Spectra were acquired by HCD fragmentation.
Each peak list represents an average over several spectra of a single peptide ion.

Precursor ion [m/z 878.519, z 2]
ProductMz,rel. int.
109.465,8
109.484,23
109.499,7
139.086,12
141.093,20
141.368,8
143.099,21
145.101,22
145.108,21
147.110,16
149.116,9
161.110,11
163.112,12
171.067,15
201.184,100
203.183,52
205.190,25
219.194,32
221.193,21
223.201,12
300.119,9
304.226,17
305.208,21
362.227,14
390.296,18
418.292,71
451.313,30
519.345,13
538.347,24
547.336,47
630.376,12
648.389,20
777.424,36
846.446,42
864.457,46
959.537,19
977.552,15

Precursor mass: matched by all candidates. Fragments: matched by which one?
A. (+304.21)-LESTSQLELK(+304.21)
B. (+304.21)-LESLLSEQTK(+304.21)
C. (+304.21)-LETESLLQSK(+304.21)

Best fit: C
Count the b and y ions that match: 3 for A, 3 for B and 8 for C.

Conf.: 0.99
Annotated peaks: 305.208 is cleaved tag, 390.296 is a1, 418.292 is b1, 451.313 is y1, 519.345 is a2, 538.347 is y2, 547.336 is b2, 630.376 is b3-H2O, 648.389 is b3, 777.424 is b4, 846.446 is b5-H2O, 864.457 is b5, 959.537 is b6-H2O, 977.552 is b6